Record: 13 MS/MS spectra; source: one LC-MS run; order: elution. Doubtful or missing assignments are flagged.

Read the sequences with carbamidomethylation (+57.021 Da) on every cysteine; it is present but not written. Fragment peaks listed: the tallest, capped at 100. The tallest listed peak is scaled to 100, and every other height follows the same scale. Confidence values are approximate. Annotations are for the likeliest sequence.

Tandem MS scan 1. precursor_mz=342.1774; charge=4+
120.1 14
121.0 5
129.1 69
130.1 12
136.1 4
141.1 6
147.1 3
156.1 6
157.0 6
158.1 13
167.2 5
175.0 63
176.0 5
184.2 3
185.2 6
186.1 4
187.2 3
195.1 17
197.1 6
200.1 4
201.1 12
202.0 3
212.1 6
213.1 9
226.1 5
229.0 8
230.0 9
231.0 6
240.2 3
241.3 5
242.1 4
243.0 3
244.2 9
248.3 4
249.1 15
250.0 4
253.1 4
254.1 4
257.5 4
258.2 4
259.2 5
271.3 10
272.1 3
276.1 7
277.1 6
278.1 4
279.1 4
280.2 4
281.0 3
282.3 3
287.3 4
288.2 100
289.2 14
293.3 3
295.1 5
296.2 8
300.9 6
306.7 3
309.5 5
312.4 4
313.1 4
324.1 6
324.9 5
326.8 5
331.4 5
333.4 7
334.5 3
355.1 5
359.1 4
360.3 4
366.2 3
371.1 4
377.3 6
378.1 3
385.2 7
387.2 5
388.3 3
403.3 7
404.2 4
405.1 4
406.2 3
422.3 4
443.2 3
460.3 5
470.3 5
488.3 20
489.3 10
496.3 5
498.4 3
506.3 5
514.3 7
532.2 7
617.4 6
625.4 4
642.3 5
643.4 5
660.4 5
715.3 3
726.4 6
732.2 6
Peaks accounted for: y1 +R (175.0) | y2 +L (288.2) | y4 2+ +VA (230.0) | b2 +DQ (244.2) | y1-NH3 (158.1) | y2-NH3 (271.3) | b4 or y9 2+ (488.3)
Candidates, best first:
  DQM[Oxidation]PEPPPVALR (near certain, 98%)
Calculated monoisotopic mass: 1364.6758 Da

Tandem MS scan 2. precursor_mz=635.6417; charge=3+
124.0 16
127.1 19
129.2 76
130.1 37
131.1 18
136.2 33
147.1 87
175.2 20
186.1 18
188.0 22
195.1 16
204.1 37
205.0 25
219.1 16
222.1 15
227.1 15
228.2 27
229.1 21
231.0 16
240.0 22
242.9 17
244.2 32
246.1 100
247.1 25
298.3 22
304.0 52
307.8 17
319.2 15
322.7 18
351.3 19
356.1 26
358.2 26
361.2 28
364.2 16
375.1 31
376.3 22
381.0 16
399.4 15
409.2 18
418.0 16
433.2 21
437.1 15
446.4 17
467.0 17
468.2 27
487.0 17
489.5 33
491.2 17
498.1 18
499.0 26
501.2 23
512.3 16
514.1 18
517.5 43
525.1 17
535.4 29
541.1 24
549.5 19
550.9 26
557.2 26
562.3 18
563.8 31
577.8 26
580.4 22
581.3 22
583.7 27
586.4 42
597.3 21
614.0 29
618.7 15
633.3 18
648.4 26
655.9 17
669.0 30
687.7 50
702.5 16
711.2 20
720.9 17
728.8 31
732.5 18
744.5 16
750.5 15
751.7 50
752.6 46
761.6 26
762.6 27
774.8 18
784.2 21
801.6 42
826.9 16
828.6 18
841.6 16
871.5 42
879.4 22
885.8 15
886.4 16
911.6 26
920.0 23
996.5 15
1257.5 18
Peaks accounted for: none made
Candidates, best first: none found

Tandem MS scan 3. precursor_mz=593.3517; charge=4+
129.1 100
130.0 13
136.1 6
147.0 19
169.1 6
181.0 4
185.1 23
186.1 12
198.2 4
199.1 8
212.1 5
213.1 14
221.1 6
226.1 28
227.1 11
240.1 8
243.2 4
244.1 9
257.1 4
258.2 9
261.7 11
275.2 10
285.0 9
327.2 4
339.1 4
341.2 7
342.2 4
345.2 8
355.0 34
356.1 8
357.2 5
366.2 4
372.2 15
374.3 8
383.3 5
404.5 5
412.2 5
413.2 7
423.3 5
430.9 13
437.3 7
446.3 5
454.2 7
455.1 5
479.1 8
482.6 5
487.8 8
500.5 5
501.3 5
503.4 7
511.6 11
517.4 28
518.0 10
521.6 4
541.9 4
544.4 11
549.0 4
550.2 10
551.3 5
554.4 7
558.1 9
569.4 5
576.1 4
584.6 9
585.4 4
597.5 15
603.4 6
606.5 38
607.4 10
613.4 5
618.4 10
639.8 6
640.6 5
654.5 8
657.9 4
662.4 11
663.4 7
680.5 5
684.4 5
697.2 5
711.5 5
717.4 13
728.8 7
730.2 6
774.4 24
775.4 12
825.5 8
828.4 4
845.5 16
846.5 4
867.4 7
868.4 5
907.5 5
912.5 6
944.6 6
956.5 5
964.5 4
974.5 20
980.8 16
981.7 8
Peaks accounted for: y1 +K (147.0) | y2 +Q (275.2) | y3 +P (372.2) | y5 +IK (613.4) | y7 +PD (825.5) | y17 2+ (980.8) | b9 (964.5) | y1-H2O (129.1) | y2-NH3 (258.2) | y3-NH3 (355.0) | y3-NH3 iso1 (356.1)
Candidates, best first:
  GKPKPEEVVKPVKEPDIKPQK (near certain, 99%)
Calculated monoisotopic mass: 2369.3682 Da

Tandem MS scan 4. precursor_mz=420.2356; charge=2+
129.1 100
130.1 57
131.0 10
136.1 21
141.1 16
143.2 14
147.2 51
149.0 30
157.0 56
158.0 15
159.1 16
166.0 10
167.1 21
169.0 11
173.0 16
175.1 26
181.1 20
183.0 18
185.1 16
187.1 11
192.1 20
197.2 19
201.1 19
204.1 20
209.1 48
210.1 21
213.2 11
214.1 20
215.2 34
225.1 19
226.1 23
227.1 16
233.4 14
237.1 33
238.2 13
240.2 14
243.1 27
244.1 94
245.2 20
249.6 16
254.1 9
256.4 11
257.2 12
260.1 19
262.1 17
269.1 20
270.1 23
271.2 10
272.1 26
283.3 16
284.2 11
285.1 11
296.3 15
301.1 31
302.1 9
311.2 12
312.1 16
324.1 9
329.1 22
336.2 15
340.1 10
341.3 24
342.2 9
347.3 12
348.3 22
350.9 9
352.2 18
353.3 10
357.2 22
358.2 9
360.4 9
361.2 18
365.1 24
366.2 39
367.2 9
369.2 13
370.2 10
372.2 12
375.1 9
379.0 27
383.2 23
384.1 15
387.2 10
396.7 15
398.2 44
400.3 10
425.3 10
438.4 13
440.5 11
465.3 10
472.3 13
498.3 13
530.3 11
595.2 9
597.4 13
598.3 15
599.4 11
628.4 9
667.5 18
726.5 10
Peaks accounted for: none made
Candidates, best first: unassigned

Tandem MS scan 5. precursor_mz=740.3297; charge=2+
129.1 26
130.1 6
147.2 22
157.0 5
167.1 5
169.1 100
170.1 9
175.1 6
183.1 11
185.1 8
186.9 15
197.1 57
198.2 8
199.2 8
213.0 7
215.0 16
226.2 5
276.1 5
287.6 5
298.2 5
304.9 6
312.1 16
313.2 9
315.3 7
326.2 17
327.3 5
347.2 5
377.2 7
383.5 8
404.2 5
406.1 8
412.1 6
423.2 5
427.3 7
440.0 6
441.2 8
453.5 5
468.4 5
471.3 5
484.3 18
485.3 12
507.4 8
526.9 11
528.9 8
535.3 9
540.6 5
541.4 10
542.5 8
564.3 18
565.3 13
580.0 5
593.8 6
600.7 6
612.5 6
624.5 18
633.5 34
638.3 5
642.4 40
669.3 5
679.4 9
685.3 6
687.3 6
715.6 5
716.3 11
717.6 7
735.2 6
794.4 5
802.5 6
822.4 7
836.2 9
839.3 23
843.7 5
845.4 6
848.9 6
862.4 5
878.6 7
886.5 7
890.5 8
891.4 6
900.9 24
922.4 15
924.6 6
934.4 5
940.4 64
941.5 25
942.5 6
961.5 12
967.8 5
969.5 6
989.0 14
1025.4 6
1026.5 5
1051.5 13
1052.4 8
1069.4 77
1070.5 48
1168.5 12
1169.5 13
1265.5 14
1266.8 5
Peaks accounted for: y1 +K (147.2) | y3 +SI (347.2) | y4 +G (404.2) | y5 +C (564.3) | y6 +D (679.4) | y7 +C (839.3) | y8 +T (940.4) | y9 +E (1069.4) | y9 2+ (535.3) | y10 +V (1168.5) | y11 +P (1265.5) | y11 2+ (633.5) | b2 +VD (215.0) | b3 +P (312.1) | y1-H2O (129.1) | y8-H2O (922.4) | y9-H2O (1051.5) | y11-H2O 2+ (624.5) | b2-H2O (197.1) | y8 iso1 (941.5) | y9 iso1 (1070.5)
Candidates, best first:
  VDPVETCDCGSIK (near certain, 99%)
Calculated monoisotopic mass: 1478.6381 Da

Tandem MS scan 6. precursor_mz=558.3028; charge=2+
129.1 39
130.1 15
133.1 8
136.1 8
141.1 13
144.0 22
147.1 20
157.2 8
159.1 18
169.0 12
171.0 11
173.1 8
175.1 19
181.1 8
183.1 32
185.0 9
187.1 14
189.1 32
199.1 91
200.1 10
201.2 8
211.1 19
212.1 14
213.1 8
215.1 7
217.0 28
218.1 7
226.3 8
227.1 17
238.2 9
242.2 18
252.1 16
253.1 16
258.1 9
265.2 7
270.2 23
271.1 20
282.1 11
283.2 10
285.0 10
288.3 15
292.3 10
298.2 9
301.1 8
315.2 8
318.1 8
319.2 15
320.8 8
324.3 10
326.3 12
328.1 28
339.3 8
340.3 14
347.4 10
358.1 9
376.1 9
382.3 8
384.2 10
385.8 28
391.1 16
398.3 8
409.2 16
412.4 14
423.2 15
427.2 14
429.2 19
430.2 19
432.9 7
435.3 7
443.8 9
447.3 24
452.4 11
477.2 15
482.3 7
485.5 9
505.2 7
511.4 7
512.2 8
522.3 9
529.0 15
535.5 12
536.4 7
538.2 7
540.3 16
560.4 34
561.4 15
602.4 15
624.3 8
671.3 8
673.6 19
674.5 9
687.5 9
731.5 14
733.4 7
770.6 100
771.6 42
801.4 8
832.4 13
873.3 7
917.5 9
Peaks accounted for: y1 +K (147.1) | y3 +TA (319.2) | y4 +Q (447.3) | y5 +I (560.4) | y6 +L (673.6) | y7 +P (770.6) | b2 +DT (217.0) | y1-H2O (129.1) | b2-H2O (199.1) | b3-H2O (328.1) | b5-H2O (538.2) | a2 (189.1) | a3 (318.1) | y5 iso1 (561.4) | y6 iso1 (674.5) | y7 iso1 (771.6)
Candidates, best first:
  DTEPLIQTAK (near certain, 99%)
Calculated monoisotopic mass: 1114.5870 Da

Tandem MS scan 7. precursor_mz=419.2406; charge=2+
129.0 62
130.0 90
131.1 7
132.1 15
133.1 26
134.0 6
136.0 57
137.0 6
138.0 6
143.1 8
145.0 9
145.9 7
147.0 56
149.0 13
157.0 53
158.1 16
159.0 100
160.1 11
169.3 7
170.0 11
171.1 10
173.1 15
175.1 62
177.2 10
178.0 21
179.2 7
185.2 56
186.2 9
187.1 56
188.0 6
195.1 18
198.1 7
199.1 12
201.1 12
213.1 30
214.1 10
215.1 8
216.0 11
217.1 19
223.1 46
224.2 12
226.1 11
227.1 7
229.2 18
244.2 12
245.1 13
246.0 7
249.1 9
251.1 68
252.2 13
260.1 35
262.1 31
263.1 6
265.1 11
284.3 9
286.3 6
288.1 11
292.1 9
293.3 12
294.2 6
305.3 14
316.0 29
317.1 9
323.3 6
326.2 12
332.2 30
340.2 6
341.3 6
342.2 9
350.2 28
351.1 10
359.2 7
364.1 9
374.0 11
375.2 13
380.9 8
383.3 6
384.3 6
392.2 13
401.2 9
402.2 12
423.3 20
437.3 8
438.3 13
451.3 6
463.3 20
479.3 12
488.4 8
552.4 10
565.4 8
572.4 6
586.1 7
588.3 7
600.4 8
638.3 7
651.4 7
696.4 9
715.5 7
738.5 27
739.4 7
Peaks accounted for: y1 +K (147.0) | y2 +L (260.1) | y3 +Y (423.3) | y4 +E (552.4) | y5 +V (651.4) | y6 +S (738.5) | b2 +VS (187.1) | b3 +V (286.3) | y1-H2O (129.0) | a2 (159.0) | immonium Y (136.0) | y6 iso1 (739.4)
Candidates, best first:
  VSVEYLK (very likely, 85%)
Calculated monoisotopic mass: 836.4644 Da

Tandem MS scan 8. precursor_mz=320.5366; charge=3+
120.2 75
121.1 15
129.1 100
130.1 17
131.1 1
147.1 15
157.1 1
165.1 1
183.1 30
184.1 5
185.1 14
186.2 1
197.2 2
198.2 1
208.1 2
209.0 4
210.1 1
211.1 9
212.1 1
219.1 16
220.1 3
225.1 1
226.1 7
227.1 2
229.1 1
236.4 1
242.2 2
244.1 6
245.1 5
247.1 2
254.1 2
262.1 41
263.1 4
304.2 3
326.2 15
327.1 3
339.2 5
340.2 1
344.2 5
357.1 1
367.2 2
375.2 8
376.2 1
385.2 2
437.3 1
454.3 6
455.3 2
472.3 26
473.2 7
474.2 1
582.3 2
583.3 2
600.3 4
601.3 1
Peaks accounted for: y1 +K (147.1) | y2 +D (262.1) | y3 +I (375.2) | y4 +P (472.3) | y5 +K (600.3) | b2 +FV (247.1) | y1-H2O (129.1) | y2-H2O (244.1) | y4-H2O (454.3) | y5-H2O (582.3) | a2 (219.1) | immonium F (120.2) | y3 iso1 (376.2) | y4-H2O iso1 (455.3) | y4 iso1 (473.2) | y5 iso1 (601.3)
Candidates, best first:
  FVIKPIDK (very likely, 90%)
Calculated monoisotopic mass: 958.5852 Da

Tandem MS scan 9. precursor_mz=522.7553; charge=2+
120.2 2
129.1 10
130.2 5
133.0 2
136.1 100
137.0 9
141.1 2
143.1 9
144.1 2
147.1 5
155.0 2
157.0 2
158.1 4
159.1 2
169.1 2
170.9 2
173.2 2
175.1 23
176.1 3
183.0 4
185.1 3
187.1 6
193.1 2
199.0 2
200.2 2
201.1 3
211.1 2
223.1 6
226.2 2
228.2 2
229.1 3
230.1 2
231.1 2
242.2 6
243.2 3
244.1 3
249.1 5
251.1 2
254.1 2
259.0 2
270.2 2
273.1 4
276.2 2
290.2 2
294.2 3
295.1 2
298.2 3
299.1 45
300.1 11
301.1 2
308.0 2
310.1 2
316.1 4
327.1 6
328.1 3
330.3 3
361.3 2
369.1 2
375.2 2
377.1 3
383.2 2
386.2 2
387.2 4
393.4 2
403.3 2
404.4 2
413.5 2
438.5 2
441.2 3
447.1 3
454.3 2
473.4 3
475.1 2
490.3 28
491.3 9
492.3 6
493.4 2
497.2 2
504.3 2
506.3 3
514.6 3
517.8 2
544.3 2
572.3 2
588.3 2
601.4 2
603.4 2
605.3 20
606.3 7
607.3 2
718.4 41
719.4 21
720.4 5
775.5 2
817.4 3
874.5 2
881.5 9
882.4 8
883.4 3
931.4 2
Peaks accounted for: y1 +R (175.1) | y2 +D (290.2) | y4 +SL (490.3) | y5 +D (605.3) | y6 +L (718.4) | y7 +Y (881.5) | b2 +YY (327.1) | y2-NH3 (273.1) | y3-NH3 (386.2) | a2 (299.1) | y4 iso1 (491.3) | y5 iso1 (606.3) | y6 iso1 (719.4)
Candidates, best first:
  YYLDSLDR (near certain, 98%)
Calculated monoisotopic mass: 1043.4924 Da

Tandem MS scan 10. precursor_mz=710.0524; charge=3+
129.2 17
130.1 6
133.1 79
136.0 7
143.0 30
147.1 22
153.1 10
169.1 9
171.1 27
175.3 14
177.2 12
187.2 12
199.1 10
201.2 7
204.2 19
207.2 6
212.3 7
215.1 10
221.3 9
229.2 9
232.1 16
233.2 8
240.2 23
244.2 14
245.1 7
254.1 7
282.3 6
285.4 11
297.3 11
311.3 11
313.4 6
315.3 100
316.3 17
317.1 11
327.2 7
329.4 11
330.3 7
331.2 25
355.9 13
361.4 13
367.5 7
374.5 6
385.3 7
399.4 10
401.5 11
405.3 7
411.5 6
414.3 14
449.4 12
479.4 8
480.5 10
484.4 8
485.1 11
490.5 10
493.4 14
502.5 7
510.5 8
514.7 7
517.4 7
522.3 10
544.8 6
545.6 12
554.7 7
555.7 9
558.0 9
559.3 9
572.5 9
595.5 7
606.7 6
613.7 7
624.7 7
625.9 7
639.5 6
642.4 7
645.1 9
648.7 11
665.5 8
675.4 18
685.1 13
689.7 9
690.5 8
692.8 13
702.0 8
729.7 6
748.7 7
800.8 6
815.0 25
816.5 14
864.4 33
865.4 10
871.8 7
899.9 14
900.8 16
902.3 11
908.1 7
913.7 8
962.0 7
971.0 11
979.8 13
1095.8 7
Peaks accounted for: y1 +K (147.1) | y3 +PA (315.3) | y4 +V (414.3) | y6 +AS (572.5) | y11 2+ (558.0) | y17 2+ (864.4) | y18 2+ +A (899.9) | y19 2+ +C (979.8) | b2 +VA (171.1) | b3 +C (331.2) | y1-H2O (129.2) | y3-H2O (297.3) | b2-H2O (153.1) | a2 (143.0)
Candidates, best first:
  VACAVTLEGLKDDALASVPAK (very likely, 95%)
Calculated monoisotopic mass: 2127.1246 Da

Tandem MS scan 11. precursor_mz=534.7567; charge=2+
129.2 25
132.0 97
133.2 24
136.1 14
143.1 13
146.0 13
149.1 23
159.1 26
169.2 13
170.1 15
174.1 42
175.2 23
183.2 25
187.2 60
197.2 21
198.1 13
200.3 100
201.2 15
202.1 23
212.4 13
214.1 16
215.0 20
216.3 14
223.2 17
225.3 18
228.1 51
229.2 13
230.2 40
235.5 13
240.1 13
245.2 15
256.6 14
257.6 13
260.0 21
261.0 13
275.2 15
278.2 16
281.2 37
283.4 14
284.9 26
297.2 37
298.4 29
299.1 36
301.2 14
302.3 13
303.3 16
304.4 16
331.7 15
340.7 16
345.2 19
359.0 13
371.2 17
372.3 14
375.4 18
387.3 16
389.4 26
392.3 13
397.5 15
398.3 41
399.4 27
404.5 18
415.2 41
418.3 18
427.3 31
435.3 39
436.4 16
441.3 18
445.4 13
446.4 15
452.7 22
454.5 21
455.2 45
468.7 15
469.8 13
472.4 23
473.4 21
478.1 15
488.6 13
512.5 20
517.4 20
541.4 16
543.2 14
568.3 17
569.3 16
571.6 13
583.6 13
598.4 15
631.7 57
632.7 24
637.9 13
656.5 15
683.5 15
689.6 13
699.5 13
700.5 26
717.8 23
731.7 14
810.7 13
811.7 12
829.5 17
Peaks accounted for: none made
Candidates, best first: no reliable match

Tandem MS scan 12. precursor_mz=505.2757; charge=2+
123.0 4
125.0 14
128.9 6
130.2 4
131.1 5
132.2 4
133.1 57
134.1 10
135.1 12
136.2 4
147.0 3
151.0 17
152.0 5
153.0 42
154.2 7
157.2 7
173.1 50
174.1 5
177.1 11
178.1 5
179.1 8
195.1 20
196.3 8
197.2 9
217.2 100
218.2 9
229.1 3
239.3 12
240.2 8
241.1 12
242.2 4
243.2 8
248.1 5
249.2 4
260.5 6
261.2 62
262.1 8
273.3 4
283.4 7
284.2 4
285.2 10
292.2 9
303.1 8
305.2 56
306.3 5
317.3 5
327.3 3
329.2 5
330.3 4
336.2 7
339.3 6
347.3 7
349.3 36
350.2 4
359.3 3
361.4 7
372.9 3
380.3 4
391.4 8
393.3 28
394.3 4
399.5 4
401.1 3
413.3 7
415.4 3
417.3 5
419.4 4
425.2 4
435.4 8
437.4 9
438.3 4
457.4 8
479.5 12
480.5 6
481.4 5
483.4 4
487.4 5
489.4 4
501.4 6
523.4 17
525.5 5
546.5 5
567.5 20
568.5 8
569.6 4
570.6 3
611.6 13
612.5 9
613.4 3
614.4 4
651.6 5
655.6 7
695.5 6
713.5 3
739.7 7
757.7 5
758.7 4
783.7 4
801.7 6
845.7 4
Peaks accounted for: none made
Candidates, best first: no confident match

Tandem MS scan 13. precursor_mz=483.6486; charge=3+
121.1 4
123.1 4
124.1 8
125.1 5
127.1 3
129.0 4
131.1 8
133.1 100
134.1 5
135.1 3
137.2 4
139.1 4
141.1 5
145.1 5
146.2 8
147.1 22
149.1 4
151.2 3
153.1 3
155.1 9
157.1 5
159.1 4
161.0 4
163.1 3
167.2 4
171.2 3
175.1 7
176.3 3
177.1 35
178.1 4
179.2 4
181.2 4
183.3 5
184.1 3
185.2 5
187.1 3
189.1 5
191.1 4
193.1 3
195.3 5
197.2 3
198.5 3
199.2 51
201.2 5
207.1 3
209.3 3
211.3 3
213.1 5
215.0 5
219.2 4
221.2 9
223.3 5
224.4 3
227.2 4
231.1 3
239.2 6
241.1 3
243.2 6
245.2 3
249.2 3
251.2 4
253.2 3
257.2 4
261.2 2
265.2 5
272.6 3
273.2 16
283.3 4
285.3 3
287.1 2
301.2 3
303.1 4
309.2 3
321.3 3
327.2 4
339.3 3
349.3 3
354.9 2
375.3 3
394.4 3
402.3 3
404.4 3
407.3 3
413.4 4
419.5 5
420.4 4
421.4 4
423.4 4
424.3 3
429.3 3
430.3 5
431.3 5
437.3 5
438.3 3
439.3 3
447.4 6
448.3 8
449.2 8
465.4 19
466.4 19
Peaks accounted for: none made
Candidates, best first: no confident match

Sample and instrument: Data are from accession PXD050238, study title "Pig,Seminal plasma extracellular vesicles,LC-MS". Source organism: Sus scrofa domesticus. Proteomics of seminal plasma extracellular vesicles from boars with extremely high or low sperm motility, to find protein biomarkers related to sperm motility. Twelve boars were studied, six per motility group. Extracellular vesicles isolated from seminal plasma by differential ultracentrifugation and 0.22 µm filtration; lysed in 8 M urea, reduced, alkylated, trypsin-digested by FASP; C18 nano-LC with 12-step separation on Orbitrap Fusion, data-dependent MS/MS. Conditions of this sample: strain: Yorkshire; material: seminal plasma extracellular vesicles; extract: ultracentrifugation-isolated vesicles, urea lysis, FASP trypsin digest. Digestion: trypsin. The spectra come from Orbitrap Fusion, and fragmentation was by HCD. Fragment m/z values are accurate only to about 0.5.